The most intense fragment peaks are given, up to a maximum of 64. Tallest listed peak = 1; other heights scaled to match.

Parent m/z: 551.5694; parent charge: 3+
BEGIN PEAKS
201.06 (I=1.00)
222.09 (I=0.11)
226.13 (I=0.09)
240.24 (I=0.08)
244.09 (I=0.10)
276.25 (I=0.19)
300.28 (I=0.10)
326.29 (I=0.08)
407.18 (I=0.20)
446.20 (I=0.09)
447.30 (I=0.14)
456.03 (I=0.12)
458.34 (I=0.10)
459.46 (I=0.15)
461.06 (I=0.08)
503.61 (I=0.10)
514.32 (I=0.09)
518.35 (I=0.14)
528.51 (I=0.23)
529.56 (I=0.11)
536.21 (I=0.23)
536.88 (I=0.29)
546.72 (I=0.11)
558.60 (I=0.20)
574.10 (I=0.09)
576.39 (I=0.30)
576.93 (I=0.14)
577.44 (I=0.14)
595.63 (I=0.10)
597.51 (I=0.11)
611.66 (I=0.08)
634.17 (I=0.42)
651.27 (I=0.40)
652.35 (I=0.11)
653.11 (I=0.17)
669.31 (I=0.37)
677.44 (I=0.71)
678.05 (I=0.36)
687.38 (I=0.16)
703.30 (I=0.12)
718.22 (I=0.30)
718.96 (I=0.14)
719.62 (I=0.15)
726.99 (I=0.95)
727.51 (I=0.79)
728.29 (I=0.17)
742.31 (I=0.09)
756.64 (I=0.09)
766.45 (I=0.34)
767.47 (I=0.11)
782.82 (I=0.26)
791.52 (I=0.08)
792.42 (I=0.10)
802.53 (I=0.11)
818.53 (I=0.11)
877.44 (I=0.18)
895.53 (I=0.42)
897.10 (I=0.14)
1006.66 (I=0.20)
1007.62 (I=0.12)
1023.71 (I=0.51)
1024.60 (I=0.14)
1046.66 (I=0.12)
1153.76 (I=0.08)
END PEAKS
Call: AEVSDKQEDDEMEK 99%
Modifications: none
Chemical formula: C65H105N17O31S
Precursor error: -1.2 ppm
Explained intensity: 42%
Bond coverage: 11 of 13
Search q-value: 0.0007
Termini: one end was not made by the enzyme
Stretches of unproven order: K6-Q7, E13-K14
Annotated peaks: b2 at 201.06 | y2 at 276.25 | b3 at 300.28 | y5²⁺ at 326.29 | y3 at 407.18 | y4-H2O at 518.35 | y4 at 536.21 | y9²⁺ at 576.39 | y10²⁺ at 634.17 | y5 at 651.27 | y5 13C at 652.35 | y11²⁺ at 677.44 | y12²⁺ at 726.99 | y6 at 766.45 | y6 13C at 767.47 | y13²⁺ at 791.52 | y7 at 895.53

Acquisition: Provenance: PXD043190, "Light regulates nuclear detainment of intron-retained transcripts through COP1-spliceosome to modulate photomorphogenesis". The sample comes from Arabidopsis thaliana. The sample: genotype: DCS4 overexpression (Flag tag); treatment: immunoprecipitation bait DCS4 (Flag tag). The digest was prepared with trypsin. For these measurements the instrument was Orbitrap Fusion and fragmentation was done by HCD. Fragment tolerance: 0.5 m/z.